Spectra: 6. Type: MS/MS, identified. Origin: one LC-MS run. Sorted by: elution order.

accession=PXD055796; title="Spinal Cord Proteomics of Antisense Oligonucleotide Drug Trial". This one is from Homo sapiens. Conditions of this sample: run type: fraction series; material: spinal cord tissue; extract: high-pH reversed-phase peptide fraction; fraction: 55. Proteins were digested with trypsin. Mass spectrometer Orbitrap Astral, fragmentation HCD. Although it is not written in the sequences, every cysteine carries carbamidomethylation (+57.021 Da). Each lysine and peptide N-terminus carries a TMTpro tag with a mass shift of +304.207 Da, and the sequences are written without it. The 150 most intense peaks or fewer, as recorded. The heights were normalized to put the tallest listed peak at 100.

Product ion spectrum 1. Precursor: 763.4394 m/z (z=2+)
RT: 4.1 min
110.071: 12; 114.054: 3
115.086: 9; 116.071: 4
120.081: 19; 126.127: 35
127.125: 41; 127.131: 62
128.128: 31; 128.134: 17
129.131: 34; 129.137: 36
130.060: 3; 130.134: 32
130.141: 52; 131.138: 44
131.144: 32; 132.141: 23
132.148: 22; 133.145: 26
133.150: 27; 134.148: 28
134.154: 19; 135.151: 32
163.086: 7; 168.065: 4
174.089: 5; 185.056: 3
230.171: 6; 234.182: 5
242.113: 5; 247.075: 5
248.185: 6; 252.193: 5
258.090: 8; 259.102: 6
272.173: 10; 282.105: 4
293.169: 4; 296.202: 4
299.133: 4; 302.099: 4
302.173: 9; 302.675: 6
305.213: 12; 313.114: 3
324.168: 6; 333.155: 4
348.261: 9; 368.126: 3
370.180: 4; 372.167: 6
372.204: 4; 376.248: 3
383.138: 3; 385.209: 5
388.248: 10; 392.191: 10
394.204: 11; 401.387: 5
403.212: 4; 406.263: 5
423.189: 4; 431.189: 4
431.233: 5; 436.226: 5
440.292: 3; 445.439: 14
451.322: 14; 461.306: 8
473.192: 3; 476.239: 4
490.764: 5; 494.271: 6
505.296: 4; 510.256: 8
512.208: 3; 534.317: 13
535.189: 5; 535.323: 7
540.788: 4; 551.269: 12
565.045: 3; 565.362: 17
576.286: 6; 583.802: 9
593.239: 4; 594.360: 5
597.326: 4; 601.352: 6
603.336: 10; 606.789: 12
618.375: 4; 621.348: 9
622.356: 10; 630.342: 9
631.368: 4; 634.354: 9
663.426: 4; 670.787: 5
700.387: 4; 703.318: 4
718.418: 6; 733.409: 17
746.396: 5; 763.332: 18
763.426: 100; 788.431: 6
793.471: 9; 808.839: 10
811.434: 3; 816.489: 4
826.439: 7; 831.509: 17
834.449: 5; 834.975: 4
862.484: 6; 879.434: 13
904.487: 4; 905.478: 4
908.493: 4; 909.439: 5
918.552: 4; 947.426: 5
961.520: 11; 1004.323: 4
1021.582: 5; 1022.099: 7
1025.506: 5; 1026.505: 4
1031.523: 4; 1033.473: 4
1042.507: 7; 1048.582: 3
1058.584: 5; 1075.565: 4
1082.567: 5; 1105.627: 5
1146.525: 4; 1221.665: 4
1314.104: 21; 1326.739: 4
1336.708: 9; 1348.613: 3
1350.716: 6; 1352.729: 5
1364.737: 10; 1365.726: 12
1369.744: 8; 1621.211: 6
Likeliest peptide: AELDEVNK
Chance of being right: 90%
Mods: only the fixed ones
Precursor error: -0.1 ppm
Cleavages seen: 6 of 7
What each peak is: tag reporter (126.13); tag reporter (127.13); tag reporter (127.13); tag reporter (128.13); tag reporter (128.13); tag reporter (129.13); tag reporter (129.14); tag reporter (130.13); tag reporter (130.14); tag reporter (131.14); tag reporter (131.14); tag reporter (132.14); tag reporter (132.15); tag reporter (133.15); tag reporter (133.15); tag reporter (134.15); tag reporter (134.15); tag reporter (135.15); intact tag (305.21); a1 (348.26); b1 (376.25); y1 (451.32); b2 (505.30); y2 (565.36); b3 (618.38); b4 (733.41); y4 (793.47); y5 (908.49); b6 (961.52); y6 (1021.58); b7 (1075.57)

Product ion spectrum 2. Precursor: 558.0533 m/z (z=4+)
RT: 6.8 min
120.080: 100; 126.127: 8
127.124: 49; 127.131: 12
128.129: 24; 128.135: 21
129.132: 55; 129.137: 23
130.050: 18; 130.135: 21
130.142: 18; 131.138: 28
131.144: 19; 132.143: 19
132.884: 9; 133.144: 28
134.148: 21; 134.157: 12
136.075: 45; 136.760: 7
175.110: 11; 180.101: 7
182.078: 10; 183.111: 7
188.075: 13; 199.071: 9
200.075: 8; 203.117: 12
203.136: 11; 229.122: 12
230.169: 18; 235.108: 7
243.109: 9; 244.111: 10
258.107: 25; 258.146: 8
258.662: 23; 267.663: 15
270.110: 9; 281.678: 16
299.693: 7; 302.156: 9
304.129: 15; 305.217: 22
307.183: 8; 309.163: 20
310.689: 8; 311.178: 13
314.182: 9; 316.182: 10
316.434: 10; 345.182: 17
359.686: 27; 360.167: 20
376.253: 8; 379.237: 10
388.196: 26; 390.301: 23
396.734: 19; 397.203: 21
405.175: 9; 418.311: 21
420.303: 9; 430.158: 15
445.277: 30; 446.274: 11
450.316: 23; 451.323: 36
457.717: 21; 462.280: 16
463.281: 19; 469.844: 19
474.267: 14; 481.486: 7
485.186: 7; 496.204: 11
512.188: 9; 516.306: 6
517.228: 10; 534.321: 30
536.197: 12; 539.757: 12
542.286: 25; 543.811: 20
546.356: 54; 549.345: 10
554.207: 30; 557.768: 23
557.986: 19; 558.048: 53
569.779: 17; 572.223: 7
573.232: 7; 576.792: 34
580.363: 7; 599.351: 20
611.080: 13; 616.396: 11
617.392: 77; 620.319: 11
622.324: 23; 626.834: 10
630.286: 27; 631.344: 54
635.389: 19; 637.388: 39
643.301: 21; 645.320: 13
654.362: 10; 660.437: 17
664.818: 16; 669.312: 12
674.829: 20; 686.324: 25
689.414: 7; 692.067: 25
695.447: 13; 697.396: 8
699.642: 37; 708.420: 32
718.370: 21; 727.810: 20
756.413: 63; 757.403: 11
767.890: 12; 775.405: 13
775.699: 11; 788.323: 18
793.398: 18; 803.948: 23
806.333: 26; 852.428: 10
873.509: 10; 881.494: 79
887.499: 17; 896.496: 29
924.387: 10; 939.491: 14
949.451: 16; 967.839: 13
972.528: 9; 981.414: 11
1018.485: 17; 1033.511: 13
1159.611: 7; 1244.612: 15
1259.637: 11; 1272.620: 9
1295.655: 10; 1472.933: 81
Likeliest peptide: LGAAPEEESAYVAGEK
Chance of being right: 90%
Mods: only the fixed ones
Precursor error: +0.9 ppm
Cleavages seen: 8 of 15
What each peak is: tag reporter (126.13); tag reporter (127.12); tag reporter (127.13); tag reporter (128.13); tag reporter (128.14); tag reporter (129.13); tag reporter (129.14); tag reporter (130.14); tag reporter (130.14); tag reporter (131.14); tag reporter (131.14); tag reporter (132.14); tag reporter (133.14); tag reporter (134.15); tag reporter (134.16); Imm-Y (136.08); y2-H2O++ (281.68); a1 (390.30); y1 (451.32); b3 (546.36); p++++ (558.05); y2 (580.36); b4 (617.39); y3 (637.39); y4 (708.42); b7 (972.53); b10 (1259.64)

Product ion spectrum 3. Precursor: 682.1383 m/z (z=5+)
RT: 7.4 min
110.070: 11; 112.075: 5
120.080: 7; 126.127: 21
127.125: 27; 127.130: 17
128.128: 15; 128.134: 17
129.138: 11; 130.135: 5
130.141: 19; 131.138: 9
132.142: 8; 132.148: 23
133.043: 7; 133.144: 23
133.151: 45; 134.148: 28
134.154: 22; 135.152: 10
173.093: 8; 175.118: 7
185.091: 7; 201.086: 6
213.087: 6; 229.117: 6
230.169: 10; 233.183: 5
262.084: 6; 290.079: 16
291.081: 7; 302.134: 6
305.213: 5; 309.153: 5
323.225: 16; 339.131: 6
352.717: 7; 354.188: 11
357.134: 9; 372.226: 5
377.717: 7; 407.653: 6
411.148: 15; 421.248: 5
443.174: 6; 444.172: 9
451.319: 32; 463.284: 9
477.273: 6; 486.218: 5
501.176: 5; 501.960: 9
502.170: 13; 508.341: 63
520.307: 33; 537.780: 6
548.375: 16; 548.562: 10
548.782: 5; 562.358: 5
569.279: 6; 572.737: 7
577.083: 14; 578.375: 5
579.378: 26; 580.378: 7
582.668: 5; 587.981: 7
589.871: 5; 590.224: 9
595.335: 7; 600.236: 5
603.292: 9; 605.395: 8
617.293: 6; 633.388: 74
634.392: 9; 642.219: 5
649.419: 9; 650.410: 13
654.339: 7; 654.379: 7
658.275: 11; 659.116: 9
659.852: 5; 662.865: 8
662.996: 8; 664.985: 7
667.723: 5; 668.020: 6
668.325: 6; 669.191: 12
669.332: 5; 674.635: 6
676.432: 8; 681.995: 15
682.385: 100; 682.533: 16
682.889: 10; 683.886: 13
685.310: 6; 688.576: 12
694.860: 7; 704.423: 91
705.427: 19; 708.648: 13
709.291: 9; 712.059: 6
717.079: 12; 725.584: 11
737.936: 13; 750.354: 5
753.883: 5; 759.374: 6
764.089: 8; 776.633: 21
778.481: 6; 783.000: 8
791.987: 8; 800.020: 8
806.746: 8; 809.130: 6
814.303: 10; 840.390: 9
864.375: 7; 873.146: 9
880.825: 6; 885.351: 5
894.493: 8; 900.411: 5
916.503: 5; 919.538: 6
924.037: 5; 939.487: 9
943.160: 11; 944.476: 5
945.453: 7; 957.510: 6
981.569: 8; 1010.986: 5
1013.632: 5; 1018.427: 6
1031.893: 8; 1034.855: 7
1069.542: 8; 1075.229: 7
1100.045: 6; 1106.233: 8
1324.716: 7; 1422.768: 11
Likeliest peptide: SAGLAPDCEASATAETTVSSVGTCEAAGK
Chance of being right: 90%
Mods: only the fixed ones
Precursor error: +0.8 ppm
Cleavages seen: 10 of 28
What each peak is: tag reporter (126.13); tag reporter (127.13); tag reporter (127.13); tag reporter (128.13); tag reporter (128.13); tag reporter (129.14); tag reporter (130.14); tag reporter (130.14); tag reporter (131.14); tag reporter (132.14); tag reporter (132.15); Imm-C(cam) (133.04); tag reporter (133.14); tag reporter (133.15); tag reporter (134.15); tag reporter (134.15); tag reporter (135.15); internal TAE (302.13); intact tag (305.21); y1 (451.32); b2 (463.28); y2 (508.34); b3 (520.31); y3 (579.38); y3 13C (580.38); a4 (605.40); b4 (633.39); b4 13C (634.39); y4 (650.41); a5 (676.43); b5 (704.42); b5 13C (705.43); b7 (916.50); y6 (939.49)

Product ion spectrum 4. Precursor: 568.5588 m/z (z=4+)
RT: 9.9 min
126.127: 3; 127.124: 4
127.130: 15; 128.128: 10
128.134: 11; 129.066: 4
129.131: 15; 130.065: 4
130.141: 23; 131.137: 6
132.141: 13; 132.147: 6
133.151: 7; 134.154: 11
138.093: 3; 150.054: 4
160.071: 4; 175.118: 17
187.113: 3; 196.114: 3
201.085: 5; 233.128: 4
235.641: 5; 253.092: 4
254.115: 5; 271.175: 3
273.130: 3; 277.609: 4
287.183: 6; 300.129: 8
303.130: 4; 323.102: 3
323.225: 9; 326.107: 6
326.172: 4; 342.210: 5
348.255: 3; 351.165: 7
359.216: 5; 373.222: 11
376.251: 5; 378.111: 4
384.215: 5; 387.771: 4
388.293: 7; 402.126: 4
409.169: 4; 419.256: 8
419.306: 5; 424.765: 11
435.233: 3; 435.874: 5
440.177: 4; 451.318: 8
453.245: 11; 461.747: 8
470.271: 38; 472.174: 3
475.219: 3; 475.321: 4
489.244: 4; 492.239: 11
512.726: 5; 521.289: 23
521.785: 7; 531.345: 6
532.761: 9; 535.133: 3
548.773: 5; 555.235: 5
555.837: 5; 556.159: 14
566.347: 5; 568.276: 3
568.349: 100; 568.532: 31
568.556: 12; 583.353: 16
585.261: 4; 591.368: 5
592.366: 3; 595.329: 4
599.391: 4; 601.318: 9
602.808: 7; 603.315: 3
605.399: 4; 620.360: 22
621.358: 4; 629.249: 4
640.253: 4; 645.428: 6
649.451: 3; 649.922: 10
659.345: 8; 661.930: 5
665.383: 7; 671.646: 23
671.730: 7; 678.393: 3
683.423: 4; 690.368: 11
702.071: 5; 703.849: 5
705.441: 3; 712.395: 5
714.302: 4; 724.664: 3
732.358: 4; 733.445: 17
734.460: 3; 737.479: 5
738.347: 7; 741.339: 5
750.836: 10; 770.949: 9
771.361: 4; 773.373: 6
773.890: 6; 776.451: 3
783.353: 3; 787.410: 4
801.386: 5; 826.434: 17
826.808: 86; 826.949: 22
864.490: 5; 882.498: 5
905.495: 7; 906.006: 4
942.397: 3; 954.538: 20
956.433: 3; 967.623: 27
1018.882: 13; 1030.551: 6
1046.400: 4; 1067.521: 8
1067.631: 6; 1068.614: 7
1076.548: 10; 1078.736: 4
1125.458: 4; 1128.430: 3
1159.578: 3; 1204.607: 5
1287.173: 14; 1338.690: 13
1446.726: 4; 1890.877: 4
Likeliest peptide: SEVIGDGNQIEIEIPPTR
Chance of being right: 99%
Mods: only the fixed ones
Precursor error: -0.8 ppm
Cleavages seen: 13 of 17
What each peak is: tag reporter (126.13); tag reporter (127.12); tag reporter (127.13); tag reporter (128.13); tag reporter (128.13); tag reporter (129.13); tag reporter (130.14); tag reporter (131.14); tag reporter (132.14); tag reporter (132.15); tag reporter (133.15); tag reporter (134.15); y1 (175.12); y3++ (187.11); y4++ (235.64); internal GNQ (300.13); y3 (373.22); y4-NH3 (453.25); y4 (470.27); b2 (521.29); p++++ (568.56); y5 (583.35); b3 (620.36); b3 13C (621.36); a4 (705.44); y6 (712.40); b4 (733.45); y15++ (826.43); b6 (905.50); y8 (954.54); b8 (1076.55); b9 (1204.61); b11 (1446.73)

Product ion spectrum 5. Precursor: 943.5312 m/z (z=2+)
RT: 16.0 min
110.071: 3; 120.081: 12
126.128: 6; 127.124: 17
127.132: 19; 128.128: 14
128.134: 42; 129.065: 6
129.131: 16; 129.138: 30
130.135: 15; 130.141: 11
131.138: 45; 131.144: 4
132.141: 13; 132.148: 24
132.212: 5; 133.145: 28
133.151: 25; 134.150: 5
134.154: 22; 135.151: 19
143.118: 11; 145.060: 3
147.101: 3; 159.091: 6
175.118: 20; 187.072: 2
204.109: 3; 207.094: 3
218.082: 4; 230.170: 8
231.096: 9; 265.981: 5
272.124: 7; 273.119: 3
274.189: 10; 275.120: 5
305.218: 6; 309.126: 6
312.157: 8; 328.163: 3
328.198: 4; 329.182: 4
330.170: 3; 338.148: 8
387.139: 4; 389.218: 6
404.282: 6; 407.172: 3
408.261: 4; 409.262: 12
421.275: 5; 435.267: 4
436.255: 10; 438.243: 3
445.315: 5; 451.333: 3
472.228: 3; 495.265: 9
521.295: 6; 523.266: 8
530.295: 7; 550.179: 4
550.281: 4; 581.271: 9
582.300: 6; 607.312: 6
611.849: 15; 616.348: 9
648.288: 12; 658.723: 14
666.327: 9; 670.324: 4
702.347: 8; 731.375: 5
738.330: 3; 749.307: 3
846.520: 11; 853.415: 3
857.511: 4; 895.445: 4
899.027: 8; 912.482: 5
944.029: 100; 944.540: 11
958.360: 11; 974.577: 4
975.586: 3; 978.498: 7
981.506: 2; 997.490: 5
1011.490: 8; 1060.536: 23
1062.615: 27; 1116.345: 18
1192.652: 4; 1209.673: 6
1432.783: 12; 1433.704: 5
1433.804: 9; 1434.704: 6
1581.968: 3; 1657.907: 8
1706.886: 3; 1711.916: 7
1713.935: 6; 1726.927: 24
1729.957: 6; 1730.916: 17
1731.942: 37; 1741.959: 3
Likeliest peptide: MELFSQLFIQAVR
Chance of being right: 90%
Mods: only the fixed ones
Precursor error: +1.2 ppm
Cleavages seen: 5 of 12
What each peak is: Imm-F (120.08); tag reporter (126.13); tag reporter (127.12); tag reporter (127.13); tag reporter (128.13); tag reporter (128.13); tag reporter (129.13); tag reporter (129.14); tag reporter (130.14); tag reporter (130.14); tag reporter (131.14); tag reporter (131.14); tag reporter (132.14); tag reporter (132.15); tag reporter (133.15); tag reporter (133.15); tag reporter (134.15); tag reporter (134.15); tag reporter (135.15); y1 (175.12); y2 (274.19); y3-NH3 (328.20); a1 (408.26); b1 (436.26); y7 (846.52); b5 (912.48); y8 (974.58); y8 13C (975.59); y12-H2O (1432.78)

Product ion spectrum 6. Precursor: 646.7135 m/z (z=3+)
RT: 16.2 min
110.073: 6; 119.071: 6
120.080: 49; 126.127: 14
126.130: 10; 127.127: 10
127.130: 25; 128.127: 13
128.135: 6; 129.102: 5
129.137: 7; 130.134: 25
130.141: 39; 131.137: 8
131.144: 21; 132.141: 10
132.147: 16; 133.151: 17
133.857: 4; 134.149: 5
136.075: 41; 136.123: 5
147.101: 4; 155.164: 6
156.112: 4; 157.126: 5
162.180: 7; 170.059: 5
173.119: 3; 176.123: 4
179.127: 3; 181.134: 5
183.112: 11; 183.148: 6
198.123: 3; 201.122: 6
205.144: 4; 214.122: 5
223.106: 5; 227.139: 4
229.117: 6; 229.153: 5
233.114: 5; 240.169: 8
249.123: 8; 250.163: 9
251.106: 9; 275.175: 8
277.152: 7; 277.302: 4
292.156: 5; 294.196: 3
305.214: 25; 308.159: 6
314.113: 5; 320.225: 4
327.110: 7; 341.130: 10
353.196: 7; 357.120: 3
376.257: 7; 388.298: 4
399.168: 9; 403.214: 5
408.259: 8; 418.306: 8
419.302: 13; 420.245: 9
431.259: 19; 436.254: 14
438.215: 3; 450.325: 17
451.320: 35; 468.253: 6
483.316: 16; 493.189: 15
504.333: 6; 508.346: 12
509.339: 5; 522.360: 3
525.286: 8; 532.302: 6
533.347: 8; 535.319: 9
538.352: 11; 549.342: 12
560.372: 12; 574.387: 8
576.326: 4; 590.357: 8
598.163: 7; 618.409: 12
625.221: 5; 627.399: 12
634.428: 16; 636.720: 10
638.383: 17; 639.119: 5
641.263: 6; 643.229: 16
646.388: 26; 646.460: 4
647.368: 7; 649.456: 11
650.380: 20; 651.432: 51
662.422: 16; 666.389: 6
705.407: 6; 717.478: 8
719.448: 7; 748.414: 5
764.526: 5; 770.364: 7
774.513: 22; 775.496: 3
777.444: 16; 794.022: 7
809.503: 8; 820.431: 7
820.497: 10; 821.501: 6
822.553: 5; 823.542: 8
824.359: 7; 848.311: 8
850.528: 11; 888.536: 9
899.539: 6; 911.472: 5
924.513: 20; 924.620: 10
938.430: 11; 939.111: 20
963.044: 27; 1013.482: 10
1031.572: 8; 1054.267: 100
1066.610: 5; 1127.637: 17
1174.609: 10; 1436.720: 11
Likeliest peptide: MLIDFSYLLSK
Chance of being right: 99%
Mods: only the fixed ones
Precursor error: -0.3 ppm
Cleavages seen: 9 of 10
What each peak is: Imm-F (120.08); tag reporter (126.13); tag reporter (126.13); tag reporter (127.13); tag reporter (127.13); tag reporter (128.13); tag reporter (128.14); tag reporter (129.14); tag reporter (130.13); tag reporter (130.14); tag reporter (131.14); tag reporter (131.14); tag reporter (132.14); tag reporter (132.15); tag reporter (133.15); tag reporter (134.15); Imm-Y (136.08); intact tag (305.21); a1 (408.26); b1 (436.25); y1 (451.32); y2 (538.35); b2 (549.34); a3 (634.43); y3 (651.43); b3 (662.42); y4 (764.53); b4 (777.44); b5 (924.51); b7 (1174.61)